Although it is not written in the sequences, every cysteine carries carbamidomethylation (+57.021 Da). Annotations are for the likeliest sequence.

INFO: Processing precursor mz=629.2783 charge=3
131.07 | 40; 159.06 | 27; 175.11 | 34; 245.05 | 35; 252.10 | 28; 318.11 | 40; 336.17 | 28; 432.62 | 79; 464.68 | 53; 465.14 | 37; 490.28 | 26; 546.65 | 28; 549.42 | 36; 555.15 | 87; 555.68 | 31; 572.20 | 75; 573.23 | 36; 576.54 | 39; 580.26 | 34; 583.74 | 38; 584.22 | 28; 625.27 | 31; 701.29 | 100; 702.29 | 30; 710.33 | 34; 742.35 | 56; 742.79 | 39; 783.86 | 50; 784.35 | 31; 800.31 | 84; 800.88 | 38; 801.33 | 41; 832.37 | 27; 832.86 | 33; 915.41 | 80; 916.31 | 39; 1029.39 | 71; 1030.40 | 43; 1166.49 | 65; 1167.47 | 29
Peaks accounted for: a2+ at 131.07; b2+ at 159.06; y1+ at 175.11; y4+ at 572.20; y14+++ at 576.54; y9++ at 583.74; y5+ at 701.29; y12++ at 742.35; y6+ at 800.31; y7+ at 915.41; y7+ isotope at 916.31; y8+ at 1029.39; y8+ isotope at 1030.40; y9+ at 1166.49
ID: SAPM(ox)AVM(ox)HNDVEYAYR, 99%
Modified residues: oxidation on M4 and oxidation on M7
Precursor error: -0.2 ppm
Matched intensity: 44%
Cleavages seen: 9 of 15
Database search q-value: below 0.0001
Protein: Xaa-Pro aminopeptidase (Tery_4599, Q10VZ9)
Protein's organism: Trichodesmium erythraeum
Precursor neutral mass: 1884.813 Da
Order not fixed by the main ion series: S1-A2, P3-M4, A5-M7, Y13-Y15

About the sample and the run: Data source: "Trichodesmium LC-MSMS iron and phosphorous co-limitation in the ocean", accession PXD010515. The specimen is from Trichodesmium erythraeum IMS101. Sample details: strain: IMS101. For digestion, trypsin was used. The mass spectrometer used for acquisition was Orbitrap Fusion. Fragment m/z values are accurate only to about 0.5.